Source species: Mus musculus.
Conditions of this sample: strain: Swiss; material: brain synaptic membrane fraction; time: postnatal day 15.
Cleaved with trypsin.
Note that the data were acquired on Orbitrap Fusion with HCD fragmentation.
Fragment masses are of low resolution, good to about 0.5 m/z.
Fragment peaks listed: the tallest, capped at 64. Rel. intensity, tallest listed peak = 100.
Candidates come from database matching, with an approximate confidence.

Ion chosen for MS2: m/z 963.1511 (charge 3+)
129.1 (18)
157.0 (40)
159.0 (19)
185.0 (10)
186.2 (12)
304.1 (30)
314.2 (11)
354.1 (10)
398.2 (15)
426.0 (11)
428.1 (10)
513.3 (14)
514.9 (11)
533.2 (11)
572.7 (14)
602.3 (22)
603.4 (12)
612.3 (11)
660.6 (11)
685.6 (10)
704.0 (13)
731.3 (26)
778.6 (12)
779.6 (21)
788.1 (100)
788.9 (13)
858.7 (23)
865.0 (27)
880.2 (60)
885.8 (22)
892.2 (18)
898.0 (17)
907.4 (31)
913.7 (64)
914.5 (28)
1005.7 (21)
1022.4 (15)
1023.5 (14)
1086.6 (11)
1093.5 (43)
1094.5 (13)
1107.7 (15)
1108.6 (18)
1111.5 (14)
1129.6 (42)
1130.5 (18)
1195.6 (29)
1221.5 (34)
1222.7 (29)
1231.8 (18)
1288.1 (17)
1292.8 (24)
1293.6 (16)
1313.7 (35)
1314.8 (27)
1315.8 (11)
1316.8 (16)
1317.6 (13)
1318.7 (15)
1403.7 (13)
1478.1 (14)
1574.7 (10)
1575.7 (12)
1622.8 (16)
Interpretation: GVVGLFK(+14.02)AQNTPSPGQAQADSSSLEQEK
Match confidence: 85%
From protein: Myotubularin-related protein 5 (Sbf1, Q6ZPE2) | Position in protein: 1216-1243
Marked peaks: y4+ 533.2 | y8+ 907.4 | y9+ +D 1022.4 | y10+ +A 1093.5 | y11+ +Q 1221.5 | y15+ 1574.7 | y15++ 788.1 | y17++ +PS 880.2 | y23++ 1231.8 | y24++ +L 1288.1 | y25++ +G 1316.8 | b2+ +GV 157.0 | b10++ 514.9 | b11+ +T 1129.6 | b13+ +PS 1313.7 | b18++ 898.0 | a5+ 398.2 | a2+ or y1-H2O+ 129.1 | y10+ isotope 1094.5 | b11+ isotope 1130.5 | y11+ isotope 1222.7 | b13+ isotope 1314.8